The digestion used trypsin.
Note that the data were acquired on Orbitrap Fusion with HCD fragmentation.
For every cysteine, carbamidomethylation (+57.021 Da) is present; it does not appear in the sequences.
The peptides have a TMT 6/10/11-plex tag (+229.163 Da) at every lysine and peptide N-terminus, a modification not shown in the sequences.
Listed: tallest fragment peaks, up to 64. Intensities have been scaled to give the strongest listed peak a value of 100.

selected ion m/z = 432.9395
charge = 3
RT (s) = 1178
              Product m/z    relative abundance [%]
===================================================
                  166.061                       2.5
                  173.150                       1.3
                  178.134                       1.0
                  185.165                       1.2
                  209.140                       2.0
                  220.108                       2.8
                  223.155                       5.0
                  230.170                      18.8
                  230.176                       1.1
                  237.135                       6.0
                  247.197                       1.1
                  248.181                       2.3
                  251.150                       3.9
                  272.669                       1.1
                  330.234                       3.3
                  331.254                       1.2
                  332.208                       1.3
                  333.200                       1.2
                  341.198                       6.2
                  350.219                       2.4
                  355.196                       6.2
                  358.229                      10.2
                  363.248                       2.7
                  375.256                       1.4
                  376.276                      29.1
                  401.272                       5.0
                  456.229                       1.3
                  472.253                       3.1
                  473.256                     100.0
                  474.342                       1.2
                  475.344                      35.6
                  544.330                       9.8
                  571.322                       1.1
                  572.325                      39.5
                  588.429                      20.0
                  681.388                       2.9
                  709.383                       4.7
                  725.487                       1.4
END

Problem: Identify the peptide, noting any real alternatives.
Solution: QDVHLVK (99%)

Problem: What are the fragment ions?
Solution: b2 at 473.256, b3 at 572.325, y2 at 475.344, y1 at 376.276, y3 at 588.429, whole tag at 230.170, b1 at 358.229, a3 at 544.330, b4^2 at 355.196, int(VH) at 237.135, int(HL-CO) at 223.155, b4 at 709.383, int(HL) at 251.150, a1 at 330.234, a4 at 681.388, y4^2 at 363.248, int(VHL) at 350.219, int(VH-CO) at 209.140, y4 at 725.487, b2-NH3 at 456.229

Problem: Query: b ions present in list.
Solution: b1, b2, b3 and b4.

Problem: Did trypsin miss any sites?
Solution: No, none.

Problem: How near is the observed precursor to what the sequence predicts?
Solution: The theoretical m/z is 432.9395, which gives an error of 0.0 ppm.